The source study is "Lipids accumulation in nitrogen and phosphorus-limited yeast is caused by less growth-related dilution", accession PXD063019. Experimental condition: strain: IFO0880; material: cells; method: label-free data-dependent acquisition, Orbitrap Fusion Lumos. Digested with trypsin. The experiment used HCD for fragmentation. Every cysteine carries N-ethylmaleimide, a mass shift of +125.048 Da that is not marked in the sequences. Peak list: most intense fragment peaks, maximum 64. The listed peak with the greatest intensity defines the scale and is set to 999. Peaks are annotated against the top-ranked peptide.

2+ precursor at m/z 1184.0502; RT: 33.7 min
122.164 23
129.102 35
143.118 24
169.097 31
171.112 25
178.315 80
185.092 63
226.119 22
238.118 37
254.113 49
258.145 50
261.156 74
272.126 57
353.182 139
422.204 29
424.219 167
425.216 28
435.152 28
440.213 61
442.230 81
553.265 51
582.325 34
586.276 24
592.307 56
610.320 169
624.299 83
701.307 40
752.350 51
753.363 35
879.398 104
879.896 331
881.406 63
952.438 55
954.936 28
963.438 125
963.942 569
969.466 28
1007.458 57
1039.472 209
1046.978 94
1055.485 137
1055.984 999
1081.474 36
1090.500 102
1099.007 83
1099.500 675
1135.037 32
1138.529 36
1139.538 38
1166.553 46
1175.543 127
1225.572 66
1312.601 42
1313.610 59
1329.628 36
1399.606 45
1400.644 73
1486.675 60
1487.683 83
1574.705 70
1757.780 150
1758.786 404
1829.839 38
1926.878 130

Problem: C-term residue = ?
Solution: K, lysine.

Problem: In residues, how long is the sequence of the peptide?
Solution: A total of 24 residues.

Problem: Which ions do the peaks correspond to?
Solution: 261.156 is y2, 424.219 is y3, 553.265 is y4, 624.299 is y5, 752.350 is y6, 881.406 is y7, 952.438 is y8, 1039.472 is y9, 1138.529 is y10, 1225.572 is y11, 1312.601 is y12, 1757.780 is y17, 879.398 is y17(2+), 963.438 is y19(2+), 1099.007 is y22(2+), 171.112 is b2, 258.145 is b3, 442.230 is b5, 610.320 is b7, 129.102 is y1-18, 954.936 is y19-17(2+), 1046.978 is y21-17(2+), 1090.500 is y22-17(2+), 592.307 is b7-18, 1926.878 is b21-17, 143.118 is a2, 582.325 is a7, 1175.543 is precursor-17(2+), 254.113 is int SPS-18, 272.126 is int SPS, 353.182 is int PSPA, 440.213 is int PAPSS, 1139.538 is y10 isotope, 1313.610 is y12 isotope

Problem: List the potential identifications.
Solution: VASPSPAPSSSSSSVSAEQAEYNK, 0.99